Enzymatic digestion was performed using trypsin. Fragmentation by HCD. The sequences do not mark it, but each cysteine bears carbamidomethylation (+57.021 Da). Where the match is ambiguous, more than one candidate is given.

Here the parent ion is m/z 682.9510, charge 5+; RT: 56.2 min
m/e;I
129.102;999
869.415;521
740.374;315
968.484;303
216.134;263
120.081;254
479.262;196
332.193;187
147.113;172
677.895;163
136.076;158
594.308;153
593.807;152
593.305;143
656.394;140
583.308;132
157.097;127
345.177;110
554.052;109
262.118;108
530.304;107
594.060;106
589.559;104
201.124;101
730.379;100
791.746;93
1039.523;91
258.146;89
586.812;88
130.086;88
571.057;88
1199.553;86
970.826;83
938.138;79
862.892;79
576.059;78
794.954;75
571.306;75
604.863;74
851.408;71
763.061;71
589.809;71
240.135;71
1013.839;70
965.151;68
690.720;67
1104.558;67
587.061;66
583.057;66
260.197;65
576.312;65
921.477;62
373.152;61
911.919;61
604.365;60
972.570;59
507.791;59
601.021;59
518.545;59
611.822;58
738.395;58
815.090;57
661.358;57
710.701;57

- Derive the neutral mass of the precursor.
  The value is 3409.719 Da, the product of (m/z − 1.00728) and 5.

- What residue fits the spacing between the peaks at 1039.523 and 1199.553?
  Between the peaks lies a gap of 160.030, matching cysteine (C) with carbamidomethylation, for which the residue mass is 160.031.

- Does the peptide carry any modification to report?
  Yes, it bears carbamylation on the N-terminus.

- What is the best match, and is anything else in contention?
  [Carbamyl]-ISKEVLAGRPLFPHVLCHNCAVEFNFGQK
Match confidence: 99%
Next best: -

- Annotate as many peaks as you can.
  129.102: a1, 869.415: y7, 740.374: y6, 968.484: y8, 216.134: a2, 120.081: immonium F, 479.262: y4, 332.193: y3, 147.113: y1, 677.895: b12 2+, 593.305: y5, 583.308: b5-NH3, 157.097: b1, 345.177: int SKE, 262.118: int FN, 530.304: b14 3+, 1039.523: y9, 258.146: y2-NH3, 130.086: y1-NH3, 1199.553: y10, 970.826: y25 3+, 794.954: b14 2+, 604.863: b11 2+ isotope, 851.408: y7-H2O, 240.135: y4 2+, 1013.839: y26 3+, 911.919: y15 2+, 604.365: b11 2+, 601.021: b16 3+, 815.090: b21 3+

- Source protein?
  Heterogeneous nuclear ribonucleoprotein U (HNRNPU, Q00839), residues 434 to 462.

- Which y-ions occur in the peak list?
  y1, y3, y4, y5, y6, y7, y8, y9, y10, y15, y25 and y26.